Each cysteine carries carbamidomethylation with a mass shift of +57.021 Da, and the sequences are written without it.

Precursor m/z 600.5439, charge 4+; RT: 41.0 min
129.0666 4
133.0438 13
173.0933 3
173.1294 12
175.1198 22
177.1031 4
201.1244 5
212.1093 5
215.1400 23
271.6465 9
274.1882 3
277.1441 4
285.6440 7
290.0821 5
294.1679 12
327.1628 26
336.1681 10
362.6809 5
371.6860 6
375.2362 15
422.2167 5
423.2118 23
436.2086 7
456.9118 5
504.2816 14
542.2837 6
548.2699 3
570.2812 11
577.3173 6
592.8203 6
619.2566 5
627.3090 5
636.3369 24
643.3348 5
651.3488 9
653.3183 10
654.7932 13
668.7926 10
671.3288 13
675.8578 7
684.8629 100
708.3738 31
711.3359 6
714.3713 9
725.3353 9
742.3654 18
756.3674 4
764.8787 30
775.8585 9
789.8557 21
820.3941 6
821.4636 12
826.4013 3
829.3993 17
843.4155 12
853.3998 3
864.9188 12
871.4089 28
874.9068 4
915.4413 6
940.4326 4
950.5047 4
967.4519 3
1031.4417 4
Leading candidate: unassigned
Precursor neutral mass: 2398.146 Da

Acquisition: The sample was obtained from Homo sapiens. Recorded for this sample: material: lens fiber cells; extract: urea-insoluble fraction. enzyme=trypsin. MS instrument: Q Exactive | fragmentation: HCD.